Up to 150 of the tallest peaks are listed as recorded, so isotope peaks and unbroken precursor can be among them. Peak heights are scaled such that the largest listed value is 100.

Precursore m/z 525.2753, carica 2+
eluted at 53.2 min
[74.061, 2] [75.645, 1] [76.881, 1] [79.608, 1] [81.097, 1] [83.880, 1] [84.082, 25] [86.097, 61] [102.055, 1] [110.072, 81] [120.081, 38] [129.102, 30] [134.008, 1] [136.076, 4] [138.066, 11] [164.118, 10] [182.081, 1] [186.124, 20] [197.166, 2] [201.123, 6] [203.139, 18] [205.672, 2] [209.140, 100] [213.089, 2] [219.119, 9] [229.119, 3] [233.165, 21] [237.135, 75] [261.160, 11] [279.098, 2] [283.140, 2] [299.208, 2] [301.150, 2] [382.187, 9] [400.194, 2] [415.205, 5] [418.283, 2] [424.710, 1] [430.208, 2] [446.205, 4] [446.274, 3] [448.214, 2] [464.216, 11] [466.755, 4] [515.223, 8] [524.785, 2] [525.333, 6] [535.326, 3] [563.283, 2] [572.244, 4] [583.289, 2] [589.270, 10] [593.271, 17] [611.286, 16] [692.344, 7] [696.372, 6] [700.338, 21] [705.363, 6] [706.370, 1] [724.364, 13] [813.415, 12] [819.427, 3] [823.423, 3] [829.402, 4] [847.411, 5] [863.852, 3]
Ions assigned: 209.140 a2 | 110.072 imm. H | 237.135 b2 | 86.097 imm. L/I | 120.081 imm. F | 84.082 imm. K-NH3 | 233.165 internal FL-CO | 700.338 b6 | 186.124 internal GK | 203.139 y2 | 813.415 y7 | 464.216 internal YDGK | 261.160 internal FL | 382.187 b3-H2O | 515.223 b4 | 415.205 b7-H2O++ | 847.411 b7 | 572.244 b5 | 136.076 imm. Y | 829.402 b7-H2O | 446.274 internal GKFL | 535.326 y5 | 301.150 internal DGK | 400.194 b3 | 279.098 internal YD
Putative peptide: HVYDGKFLA
Assignment confidence: very high, 99%
Modifications: none | Formula: C50H72N12O13 | Calculated monoisotopic mass: 1048.5342 Da | Mass error: +1.8 ppm | Intensity explained: 73% | Source protein: Cholinesterase (BCHE, P06276) | Precursor neutral mass: 1048.536 Da

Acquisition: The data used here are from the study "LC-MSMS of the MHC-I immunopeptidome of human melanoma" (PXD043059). The sample comes from Homo sapiens. Recorded for this sample: extract: MHC class I immunoprecipitated peptides. Undigested sample; no protease applied. Source instrument: orbitrap.